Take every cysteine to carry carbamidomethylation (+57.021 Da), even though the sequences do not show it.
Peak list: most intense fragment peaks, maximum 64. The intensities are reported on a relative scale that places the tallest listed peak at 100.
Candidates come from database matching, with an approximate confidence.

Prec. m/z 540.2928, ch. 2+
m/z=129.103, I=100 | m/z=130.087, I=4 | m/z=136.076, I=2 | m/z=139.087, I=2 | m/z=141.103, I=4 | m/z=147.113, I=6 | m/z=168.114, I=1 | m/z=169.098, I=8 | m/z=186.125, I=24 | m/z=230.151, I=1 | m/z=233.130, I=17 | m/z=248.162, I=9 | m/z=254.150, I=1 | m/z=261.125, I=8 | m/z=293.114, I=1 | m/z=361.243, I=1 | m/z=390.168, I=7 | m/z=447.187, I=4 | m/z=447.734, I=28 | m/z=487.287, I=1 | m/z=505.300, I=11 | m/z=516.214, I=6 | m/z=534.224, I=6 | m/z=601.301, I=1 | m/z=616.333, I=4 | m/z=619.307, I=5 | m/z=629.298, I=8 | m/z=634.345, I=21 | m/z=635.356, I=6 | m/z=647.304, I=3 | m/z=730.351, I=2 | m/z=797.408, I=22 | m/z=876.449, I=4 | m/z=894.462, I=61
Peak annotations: 129.103: y1-H2O, 130.087: y1-NH3, 136.076: immonium Y, 147.113: y1, 168.114: b2-H2O, 169.098: b2-NH3, 186.125: b2, 230.151: y2-H2O, 233.130: int. PY-CO, 248.162: y2, 261.125: int. PY, 293.114: int. YE, 361.243: y3, 390.168: int. PYE, 447.187: int. PYEG, 447.734: y8²⁺, 487.287: y5-H2O, 505.300: y5, 534.224: int. PYEGS, 616.333: y6-H2O, 634.345: y6, 647.304: int. PYEGSI, 797.408: y7, 876.449: y8-H2O, 894.462: y8
Putative peptide: GKPYEGSITK [99%]
Mods: none | Elemental formula: C48H78N12O16 | Neutral mass: 1078.571 Da

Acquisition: Sample organism: Arabidopsis thaliana. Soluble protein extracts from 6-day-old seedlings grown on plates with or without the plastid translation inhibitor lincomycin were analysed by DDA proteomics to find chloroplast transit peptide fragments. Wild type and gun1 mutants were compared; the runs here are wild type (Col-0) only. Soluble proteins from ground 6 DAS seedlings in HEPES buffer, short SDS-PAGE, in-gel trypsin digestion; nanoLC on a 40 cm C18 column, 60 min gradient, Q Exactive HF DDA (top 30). Conditions of this sample: strain: Col-0; genotype: wild type; material: seedlings (cotyledons); treatment: none (no lincomycin); time: 6 days after sowing; extract: soluble protein fraction. The protease here was trypsin.